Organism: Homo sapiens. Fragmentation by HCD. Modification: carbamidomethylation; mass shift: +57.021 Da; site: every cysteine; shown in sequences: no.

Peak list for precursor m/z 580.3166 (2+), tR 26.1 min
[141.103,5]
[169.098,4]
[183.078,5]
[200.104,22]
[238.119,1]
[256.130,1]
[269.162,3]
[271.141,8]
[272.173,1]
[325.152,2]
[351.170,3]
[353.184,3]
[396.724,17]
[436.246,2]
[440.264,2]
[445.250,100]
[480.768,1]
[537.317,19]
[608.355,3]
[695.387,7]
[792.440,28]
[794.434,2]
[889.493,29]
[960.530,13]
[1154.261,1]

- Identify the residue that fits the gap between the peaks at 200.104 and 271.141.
  Delta = 71.037; match: alanine (A) (residue mass 71.037).

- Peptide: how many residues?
  A total of 12 residues.

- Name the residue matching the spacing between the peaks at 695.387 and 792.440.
  Observed difference: 97.053. Matching residue: proline (P). Residue mass: 97.053.

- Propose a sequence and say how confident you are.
  AQAPPSAPPAPR, probability 99%

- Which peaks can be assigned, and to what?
  y2+: 272.17
y4+: 440.26
y5+: 537.32
y6+: 608.36
y7+: 695.39
y8+: 792.44
y8++: 396.72
y9+: 889.49
y9++: 445.25
y10+: 960.53
y10++: 480.77
b2+: 200.10
b3+: 271.14
y9-H2O++: 436.25
b2-NH3+: 183.08
b4-NH3+: 351.17
int. AP-CO: 141.10
int. AP: 169.10
int. PSA-H2O: 238.12
int. PSA: 256.13
int. APPS: 353.18

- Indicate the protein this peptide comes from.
  Junctional sarcoplasmic reticulum protein 1 (JSRP1, Q96MG2), residues 181 to 192.

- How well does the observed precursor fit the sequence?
  The theoretical m/z is 580.3146, which gives an error of +3.5 ppm.